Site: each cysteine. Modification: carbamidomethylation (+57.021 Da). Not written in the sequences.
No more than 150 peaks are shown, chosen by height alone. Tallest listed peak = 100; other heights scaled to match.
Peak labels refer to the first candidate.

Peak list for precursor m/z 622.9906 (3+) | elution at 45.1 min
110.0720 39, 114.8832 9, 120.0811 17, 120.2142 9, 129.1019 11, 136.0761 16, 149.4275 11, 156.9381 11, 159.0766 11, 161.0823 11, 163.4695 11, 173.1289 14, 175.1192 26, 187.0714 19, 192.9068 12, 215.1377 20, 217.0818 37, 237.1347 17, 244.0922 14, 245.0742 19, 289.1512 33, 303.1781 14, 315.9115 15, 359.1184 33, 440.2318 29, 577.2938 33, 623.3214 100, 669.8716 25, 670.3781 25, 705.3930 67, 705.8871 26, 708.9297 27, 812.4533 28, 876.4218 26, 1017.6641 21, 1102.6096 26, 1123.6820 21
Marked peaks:
175.1192 → y1 +R
303.1781 → y2 +Q
440.2318 → y3 +H
577.2938 → y4 +H
289.1512 → y4++
1102.6096 → y9
669.8716 → y11++ +HV
705.3930 → y12++ +A
245.0742 → b2 +DE
359.1184 → b3 +N
217.0818 → a2
159.0766 → internal EG-CO
187.0714 → internal EG
237.1347 → internal HV
244.0922 → internal EN
110.0720 → imm(H)
670.3781 → y11++ isotope
Best candidate: DENVAHVLLEGLHHQR
Estimated probability: 99%
PTMs: none | Elemental formula: C80H127N27O25 | Monoisotopic mass: 1865.9496 Da | Precursor mass error: +0.2 ppm | Explained intensity: 53% | Bonds covered: 9 of 15 | Protein's organism: Homo sapiens | Precursor neutral mass: 1865.950 Da | Order taken from the database: D1-E2, H6-V7, L8-L12

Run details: The origin of the sample is Homo sapiens. Digestion of the proteins employed trypsin. Fragmentation technique: HCD.